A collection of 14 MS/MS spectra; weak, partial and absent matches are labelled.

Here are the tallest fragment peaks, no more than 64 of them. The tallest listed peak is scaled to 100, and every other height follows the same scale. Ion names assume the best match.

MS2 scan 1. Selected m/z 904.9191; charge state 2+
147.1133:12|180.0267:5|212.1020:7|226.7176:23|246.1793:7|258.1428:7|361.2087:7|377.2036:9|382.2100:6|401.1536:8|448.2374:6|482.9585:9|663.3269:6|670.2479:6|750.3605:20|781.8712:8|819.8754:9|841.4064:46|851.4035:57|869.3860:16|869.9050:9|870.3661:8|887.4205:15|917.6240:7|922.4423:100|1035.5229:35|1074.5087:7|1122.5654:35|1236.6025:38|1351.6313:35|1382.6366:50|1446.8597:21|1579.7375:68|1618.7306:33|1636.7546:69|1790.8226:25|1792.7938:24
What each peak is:
- y1 +K, 147.1133
- y3 +TE, 377.2036
- y4 +A, 448.2374
- y6 +NT, 663.3269
- y7 +S, 750.3605
- y8 +T, 851.4035
- y9 +A, 922.4423
- y10 +L, 1035.5229
- y11 +S, 1122.5654
- y12 +N, 1236.6025
- y13 +D, 1351.6313
- y15 +PM, 1579.7375
- y16 +G, 1636.7546
- y17^2 +T, 869.3860
- y2-H2O, 258.1428
- y16-H2O, 1618.7306
- b3-H2O, 212.1020
- b7-NH3, 670.2479
- b9-NH3, 870.3661
Assignment: ATGPMDNSLATSNTATEK - confident, 99%

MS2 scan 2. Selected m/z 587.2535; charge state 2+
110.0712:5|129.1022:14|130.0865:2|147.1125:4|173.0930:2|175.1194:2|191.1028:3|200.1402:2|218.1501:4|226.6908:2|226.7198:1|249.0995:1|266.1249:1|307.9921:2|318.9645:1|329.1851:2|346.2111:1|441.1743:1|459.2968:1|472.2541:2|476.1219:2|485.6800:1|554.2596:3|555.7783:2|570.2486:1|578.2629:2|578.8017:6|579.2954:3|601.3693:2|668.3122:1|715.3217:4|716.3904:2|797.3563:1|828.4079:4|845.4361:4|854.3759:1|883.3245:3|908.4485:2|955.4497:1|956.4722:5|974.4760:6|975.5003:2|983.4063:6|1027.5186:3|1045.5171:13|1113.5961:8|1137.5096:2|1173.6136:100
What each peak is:
- y2 +TA, 191.1028
- b4, 441.1743
- b5 +I, 554.2596
- b6 +N, 668.3122
- b7 +E, 797.3563
- b8 +G, 854.3759
- b9 +E, 983.4063
- y2-H2O, 173.0930
- y7-H2O, 715.3217
- H immonium, 110.0712
Assignment: SSEHINEGETA - fairly confident, 85%

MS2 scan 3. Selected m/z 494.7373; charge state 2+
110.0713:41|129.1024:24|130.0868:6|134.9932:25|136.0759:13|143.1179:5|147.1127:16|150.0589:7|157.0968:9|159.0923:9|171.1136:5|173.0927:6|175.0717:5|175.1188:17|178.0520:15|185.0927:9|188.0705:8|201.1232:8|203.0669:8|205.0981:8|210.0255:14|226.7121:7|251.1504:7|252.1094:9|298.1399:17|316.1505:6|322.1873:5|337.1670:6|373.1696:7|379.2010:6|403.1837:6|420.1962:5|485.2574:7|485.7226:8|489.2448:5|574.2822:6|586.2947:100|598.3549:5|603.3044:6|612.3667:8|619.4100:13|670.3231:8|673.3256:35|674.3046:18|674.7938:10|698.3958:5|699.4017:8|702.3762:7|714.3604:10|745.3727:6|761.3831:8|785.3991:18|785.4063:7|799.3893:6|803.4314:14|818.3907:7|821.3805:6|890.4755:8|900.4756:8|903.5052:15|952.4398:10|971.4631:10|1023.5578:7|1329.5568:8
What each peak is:
- y1 +R, 175.1188
- y4 +GQE, 489.2448
- y5 +P, 586.2947
- y6 +S, 673.3256
- y6^2, 337.1670
- b2 +DS, 203.0669
- b3 +L, 316.1505
- b4 +S, 403.1837
- b3-H2O, 298.1399
- a2, 175.0717
Assignment: DSLSPGQER - confident, 99%

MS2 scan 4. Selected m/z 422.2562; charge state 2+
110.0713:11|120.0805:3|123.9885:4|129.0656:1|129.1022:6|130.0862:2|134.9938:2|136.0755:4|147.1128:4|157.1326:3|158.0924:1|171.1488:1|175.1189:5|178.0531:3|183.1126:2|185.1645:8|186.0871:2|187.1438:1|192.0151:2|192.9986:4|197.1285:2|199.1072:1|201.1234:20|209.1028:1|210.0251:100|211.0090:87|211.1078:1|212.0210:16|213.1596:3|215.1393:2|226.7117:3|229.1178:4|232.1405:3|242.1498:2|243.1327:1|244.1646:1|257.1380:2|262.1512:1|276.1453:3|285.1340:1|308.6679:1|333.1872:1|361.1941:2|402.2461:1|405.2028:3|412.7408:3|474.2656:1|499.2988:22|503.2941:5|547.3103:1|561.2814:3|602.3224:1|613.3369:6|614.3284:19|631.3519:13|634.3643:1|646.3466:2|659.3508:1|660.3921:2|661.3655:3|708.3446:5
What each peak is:
- y1 +R, 175.1189
- y2 +S, 262.1512
- y3 +A, 333.1872
- y5 +GL, 503.2941
- y6 +Q, 631.3519
- b2 +LV, 213.1596
- y1-NH3, 158.0924
- y6-H2O, 613.3369
- y6-NH3, 614.3284
- a2, 185.1645
Assignment: LVQGLASR - leaning, 80%

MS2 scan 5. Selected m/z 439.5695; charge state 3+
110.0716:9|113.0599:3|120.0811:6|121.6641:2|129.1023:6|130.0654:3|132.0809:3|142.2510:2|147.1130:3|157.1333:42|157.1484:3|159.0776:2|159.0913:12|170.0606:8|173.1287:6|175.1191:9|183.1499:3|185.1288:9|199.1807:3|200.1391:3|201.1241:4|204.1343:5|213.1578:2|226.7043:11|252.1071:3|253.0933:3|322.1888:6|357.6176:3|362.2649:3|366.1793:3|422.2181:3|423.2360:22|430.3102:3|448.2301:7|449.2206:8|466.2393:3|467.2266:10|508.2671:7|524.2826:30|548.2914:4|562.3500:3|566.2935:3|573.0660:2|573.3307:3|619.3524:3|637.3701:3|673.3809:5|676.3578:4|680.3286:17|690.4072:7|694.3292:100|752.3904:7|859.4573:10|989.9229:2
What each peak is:
- y1 +R, 175.1191
- y2 +F, 322.1888
- y3 +T, 423.2360
- y4 +T, 524.2826
- y5 +L, 637.3701
- b2 +HN[Deamidated], 253.0933
- b3 +L, 366.1793
- b4 +T, 467.2266
- b5 +V, 566.2935
- b6 +N, 680.3286
- y5-H2O, 619.3524
- b4-H2O, 449.2206
- b5-H2O, 548.2914
- H immonium, 110.0716
- F immonium, 120.0811
Assignment: HN[Deamidated]LTVNLTTFR - confident, 98%

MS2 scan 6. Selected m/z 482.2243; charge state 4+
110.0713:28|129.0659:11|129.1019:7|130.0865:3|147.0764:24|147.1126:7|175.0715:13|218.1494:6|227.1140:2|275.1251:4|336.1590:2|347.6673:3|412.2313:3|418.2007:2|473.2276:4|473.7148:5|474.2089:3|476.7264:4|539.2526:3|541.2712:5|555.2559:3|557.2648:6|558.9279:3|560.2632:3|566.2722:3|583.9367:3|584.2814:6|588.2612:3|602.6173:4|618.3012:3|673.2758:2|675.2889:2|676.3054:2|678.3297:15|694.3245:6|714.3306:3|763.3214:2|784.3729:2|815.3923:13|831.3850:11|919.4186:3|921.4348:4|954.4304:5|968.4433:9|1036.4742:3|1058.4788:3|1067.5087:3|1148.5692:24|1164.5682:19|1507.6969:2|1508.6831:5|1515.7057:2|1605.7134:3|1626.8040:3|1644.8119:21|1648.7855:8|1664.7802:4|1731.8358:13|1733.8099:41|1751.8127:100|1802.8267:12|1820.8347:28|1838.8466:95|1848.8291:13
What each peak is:
- y1 +K, 147.1126
- y2 +A, 218.1494
- y4 +GH, 412.2313
- y5 +E, 541.2712
- y6 +H[Oxidation], 694.3245
- y6^2, 347.6673
- y7 +H, 831.3850
- y8 +H, 968.4433
- y9 +V, 1067.5087
- y10 +P, 1164.5682
- y13 +PC[Carbamidomethyl]S, 1508.6831
- y14 +R, 1664.7802
- y15 +S, 1751.8127
- y16 +S, 1838.8466
- b2 +SS, 175.0715
- b4 +SR, 418.2007
- b6 +PC[Carbamidomethyl], 675.2889
- y1-H2O, 129.1019
- y1-NH3, 130.0865
- y15-H2O, 1733.8099
- y16-H2O, 1820.8347
- b10-H2O^2, 539.2526
- a2, 147.0764
- HH internal, 275.1251
- H immonium, 110.0713
Assignment: SSSRPC[Carbamidomethyl]SPVHHH[Oxidation]EGHAK - tentative, 50% or SSSRPC[Carbamidomethyl]SPVHHHEGH[Oxidation]AK - doubtful, 15%
The fragments leave the site open.

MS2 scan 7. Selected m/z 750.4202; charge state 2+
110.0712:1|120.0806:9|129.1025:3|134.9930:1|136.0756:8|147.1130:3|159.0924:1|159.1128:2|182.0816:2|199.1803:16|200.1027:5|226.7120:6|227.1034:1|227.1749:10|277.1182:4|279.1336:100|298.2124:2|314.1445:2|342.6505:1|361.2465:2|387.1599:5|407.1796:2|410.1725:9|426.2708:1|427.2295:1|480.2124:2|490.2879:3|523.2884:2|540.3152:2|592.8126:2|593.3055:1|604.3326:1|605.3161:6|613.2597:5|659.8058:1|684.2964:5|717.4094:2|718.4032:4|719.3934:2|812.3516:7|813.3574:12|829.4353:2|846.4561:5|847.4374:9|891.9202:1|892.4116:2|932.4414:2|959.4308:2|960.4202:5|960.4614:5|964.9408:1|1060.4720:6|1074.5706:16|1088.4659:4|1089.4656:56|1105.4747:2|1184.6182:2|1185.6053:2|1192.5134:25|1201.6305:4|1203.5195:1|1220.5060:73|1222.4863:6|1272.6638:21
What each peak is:
- y1 +K, 147.1130
- y3 +TI, 361.2465
- y4 +E, 490.2879
- y5 +N[Deamidated], 605.3161
- y6 +L, 718.4032
- y7 +E, 847.4374
- y9 +NL, 1074.5706
- b2 +LI, 227.1749
- b3 +A, 298.2124
- b4 +Q, 426.2708
- b5 +N, 540.3152
- y1-H2O, 129.1025
- y7-H2O, 829.4353
- y10-H2O, 1184.6182
- y10-NH3, 1185.6053
- y10-H2O^2, 592.8126
- y10-NH3^2, 593.3055
- b5-NH3, 523.2884
- a2, 199.1803
Assignment: LIAQNLELN[Deamidated]ETIK - confident, 98%

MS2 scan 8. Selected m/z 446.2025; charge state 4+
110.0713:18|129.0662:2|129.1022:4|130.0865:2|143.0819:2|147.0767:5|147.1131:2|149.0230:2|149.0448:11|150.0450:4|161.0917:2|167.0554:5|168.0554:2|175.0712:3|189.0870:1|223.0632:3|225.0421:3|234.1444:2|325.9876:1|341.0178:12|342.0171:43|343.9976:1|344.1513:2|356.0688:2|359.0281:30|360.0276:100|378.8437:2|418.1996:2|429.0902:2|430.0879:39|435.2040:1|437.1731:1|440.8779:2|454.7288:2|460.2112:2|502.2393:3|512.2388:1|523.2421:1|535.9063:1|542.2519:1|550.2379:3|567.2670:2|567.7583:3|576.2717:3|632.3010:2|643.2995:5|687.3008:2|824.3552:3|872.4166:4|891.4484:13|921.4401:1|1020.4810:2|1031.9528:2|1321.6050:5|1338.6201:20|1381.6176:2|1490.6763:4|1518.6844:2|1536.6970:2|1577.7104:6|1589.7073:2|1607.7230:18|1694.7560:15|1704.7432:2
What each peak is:
- y5, 550.2379
- y6 +H, 687.3008
- y6^2, 344.1513
- y7 +H, 824.3552
- y9 +PV, 1020.4810
- y14, 1607.7230
- y15 +S, 1694.7560
- b2 +SS, 175.0712
- b4 +SR, 418.1996
- y14-H2O, 1589.7073
- a2, 147.0767
- H immonium, 110.0713
Assignment: SSSRPC[Carbamidomethyl]SPVHHHEGHA - fairly confident, 90%

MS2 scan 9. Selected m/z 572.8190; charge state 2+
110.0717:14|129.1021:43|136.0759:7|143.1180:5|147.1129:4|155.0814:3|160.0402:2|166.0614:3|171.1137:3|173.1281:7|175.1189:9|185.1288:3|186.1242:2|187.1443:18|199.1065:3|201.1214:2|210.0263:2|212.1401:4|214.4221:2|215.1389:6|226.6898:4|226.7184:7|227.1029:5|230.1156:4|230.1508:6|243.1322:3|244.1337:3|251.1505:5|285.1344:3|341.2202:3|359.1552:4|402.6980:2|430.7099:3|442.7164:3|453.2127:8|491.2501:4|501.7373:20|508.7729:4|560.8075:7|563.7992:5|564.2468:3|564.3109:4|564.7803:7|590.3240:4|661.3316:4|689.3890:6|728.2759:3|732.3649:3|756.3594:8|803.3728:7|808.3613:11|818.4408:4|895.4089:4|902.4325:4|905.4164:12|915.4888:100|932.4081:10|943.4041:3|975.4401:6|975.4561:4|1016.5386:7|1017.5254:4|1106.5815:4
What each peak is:
- y1 +R, 175.1189
- y4 +QST, 491.2501
- y5 +V, 590.3240
- y6 +V, 689.3890
- y7 +E, 818.4408
- y8 +P, 915.4888
- y9 +T, 1016.5386
- y9^2, 508.7729
- b2 +KT, 230.1508
- b2-H2O, 212.1401
- prec-NH3^2, 564.3109
Assignment: KTPEVVQSTR - confident, 99%

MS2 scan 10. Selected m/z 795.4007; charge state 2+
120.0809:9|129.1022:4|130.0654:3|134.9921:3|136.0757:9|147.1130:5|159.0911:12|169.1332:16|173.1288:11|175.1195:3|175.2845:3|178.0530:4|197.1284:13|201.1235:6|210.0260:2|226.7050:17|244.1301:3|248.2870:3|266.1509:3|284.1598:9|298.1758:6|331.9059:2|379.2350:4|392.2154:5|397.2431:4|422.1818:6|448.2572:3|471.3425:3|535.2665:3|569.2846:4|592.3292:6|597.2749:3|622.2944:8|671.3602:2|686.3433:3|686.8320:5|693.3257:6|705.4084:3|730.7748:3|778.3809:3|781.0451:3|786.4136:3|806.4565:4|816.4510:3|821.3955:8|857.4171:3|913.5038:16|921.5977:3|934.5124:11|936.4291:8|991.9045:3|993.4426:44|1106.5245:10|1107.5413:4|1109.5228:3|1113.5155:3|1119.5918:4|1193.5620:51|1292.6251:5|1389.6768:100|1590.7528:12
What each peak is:
- y1 +R, 175.1195
- y3 +SC[Carbamidomethyl], 422.1818
- y4 +I, 535.2665
- y5 +S, 622.2944
- y6 +A, 693.3257
- y7 +Q, 821.3955
- y8 +D, 936.4291
- y9 +G, 993.4426
- y10 +L, 1106.5245
- y11 +S, 1193.5620
- y11^2, 597.2749
- y12 +V, 1292.6251
- y13 +P, 1389.6768
- b2 +SL, 201.1235
- b3 +P, 298.1758
- b4 +V, 397.2431
- y13-H2O^2, 686.3433
- y13-NH3^2, 686.8320
- b4-H2O, 379.2350
- a2, 173.1288
- PV-CO internal, 169.1332
- PV internal, 197.1284
- PVS-H2O internal, 266.1509
- PVS internal, 284.1598
Assignment: SLPVSLGDQASISC[Carbamidomethyl]R - confident, 99%

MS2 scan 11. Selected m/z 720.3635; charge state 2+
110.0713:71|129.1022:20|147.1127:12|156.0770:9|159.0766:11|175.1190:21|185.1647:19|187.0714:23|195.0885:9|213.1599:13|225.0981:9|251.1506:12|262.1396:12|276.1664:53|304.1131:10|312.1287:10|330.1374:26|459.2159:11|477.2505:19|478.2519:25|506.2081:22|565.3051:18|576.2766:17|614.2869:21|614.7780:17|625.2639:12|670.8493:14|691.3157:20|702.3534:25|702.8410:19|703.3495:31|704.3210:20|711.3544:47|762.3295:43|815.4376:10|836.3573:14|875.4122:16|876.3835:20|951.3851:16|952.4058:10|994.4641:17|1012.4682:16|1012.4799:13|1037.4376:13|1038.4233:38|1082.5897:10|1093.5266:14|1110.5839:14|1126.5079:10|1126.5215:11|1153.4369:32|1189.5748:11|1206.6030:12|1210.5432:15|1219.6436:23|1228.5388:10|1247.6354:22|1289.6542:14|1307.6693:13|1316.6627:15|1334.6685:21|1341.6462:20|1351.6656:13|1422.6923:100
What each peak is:
- y3 +HSS, 330.1374
- y6 +TGH, 625.2639
- y7 +H, 762.3295
- y8 +I, 875.4122
- y9 +H, 1012.4682
- y10 +N, 1126.5079
- y11^2 +T, 614.2869
- b2 +VL, 213.1599
- b5 +TNH, 565.3051
- b7 +IH, 815.4376
- b10 +TGH, 1110.5839
- b11 +H, 1247.6354
- b12 +S, 1334.6685
- y3-H2O, 312.1287
- y5-H2O, 506.2081
- y9-H2O, 994.4641
- y11-NH3, 1210.5432
- b9-H2O^2, 478.2519
- b12-H2O, 1316.6627
- a2, 185.1647
- a10, 1082.5897
- a11, 1219.6436
- prec-H2O^2, 711.3544
- H immonium, 110.0713
Assignment: VLTNHIHTGHHSS - confident, 99%

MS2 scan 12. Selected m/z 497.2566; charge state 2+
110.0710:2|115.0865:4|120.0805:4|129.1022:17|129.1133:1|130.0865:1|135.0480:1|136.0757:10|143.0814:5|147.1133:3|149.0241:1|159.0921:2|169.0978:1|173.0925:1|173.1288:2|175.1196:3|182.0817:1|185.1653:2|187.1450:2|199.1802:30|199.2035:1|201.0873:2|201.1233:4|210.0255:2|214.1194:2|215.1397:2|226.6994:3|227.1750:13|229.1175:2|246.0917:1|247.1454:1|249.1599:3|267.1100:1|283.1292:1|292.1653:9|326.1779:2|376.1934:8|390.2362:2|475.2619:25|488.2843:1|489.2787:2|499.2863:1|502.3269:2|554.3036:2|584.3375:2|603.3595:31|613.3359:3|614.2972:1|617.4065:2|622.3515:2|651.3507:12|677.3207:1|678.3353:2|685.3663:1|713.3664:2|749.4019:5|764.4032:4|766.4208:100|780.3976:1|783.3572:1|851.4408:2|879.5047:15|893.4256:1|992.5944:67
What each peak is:
- y1 +K, 147.1133
- y4 +PFY, 554.3036
- y5 +P, 651.3507
- y5^2, 326.1779
- y6 +E, 780.3976
- y7 +A, 851.4408
- b2 +AA, 143.0814
- b3 +A, 214.1194
- y1-H2O, 129.1022
- y1-NH3, 130.0865
- y2-H2O, 292.1653
- a2, 115.0865
- F immonium, 120.0805
- Y immonium, 136.0757
Assignment: AAAEPPFYK - leaning, 75%

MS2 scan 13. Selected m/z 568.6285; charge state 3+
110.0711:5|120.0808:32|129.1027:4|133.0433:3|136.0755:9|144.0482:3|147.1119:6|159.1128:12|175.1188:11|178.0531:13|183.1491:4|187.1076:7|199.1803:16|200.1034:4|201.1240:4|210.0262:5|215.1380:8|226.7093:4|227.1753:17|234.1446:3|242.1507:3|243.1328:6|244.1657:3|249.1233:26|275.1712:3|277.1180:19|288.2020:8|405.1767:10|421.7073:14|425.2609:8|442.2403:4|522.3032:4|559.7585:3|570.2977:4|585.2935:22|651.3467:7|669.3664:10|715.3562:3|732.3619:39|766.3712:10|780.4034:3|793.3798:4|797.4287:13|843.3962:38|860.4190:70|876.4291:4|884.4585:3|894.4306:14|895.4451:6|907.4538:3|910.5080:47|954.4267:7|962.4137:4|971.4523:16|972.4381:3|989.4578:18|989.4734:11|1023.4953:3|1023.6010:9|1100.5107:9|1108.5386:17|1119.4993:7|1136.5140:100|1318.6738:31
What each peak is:
- y1 +K, 147.1119
- y2 +Q, 275.1712
- y10, 1108.5386
- y12 +PL, 1318.6738
- b2 +SV, 187.1076
- b14^2, 715.3562
- y1-H2O, 129.1027
- a2, 159.1128
- H immonium, 110.0711
Assignment: SVAQPLGPENLHGEQK - doubtful, 30%

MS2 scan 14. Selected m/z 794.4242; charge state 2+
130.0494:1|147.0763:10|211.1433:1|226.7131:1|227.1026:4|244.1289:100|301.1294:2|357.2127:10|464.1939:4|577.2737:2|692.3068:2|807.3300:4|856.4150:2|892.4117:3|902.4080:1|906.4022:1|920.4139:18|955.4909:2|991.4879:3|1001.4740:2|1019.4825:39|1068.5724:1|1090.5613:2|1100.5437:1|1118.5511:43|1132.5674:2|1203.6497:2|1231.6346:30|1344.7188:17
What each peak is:
- y1 +Q, 147.0763
- y2 +P, 244.1289
- y3 +L, 357.2127
- b2 +YH, 301.1294
- b3 +Y, 464.1939
- b4 +I, 577.2737
- b5 +D, 692.3068
- b6 +D, 807.3300
- b7 +L, 920.4139
- b8 +V, 1019.4825
- b9 +V, 1118.5511
- b10 +I, 1231.6346
- b11 +L, 1344.7188
- y1-NH3, 130.0494
- y2-NH3, 227.1026
- b7-H2O, 902.4080
- b8-H2O, 1001.4740
- b9-H2O, 1100.5437
- a8, 991.4879
- a9, 1090.5613
- LP internal, 211.1433
Assignment: YHYIDDLVVILPQ - confident, 99%

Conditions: The sample comes from Homo sapiens. Proteolytic enzyme: trypsin. MS used: Orbitrap Exploris 480. Where isotope peaks gave a fragment's charge, it was converted to its singly charged m/z.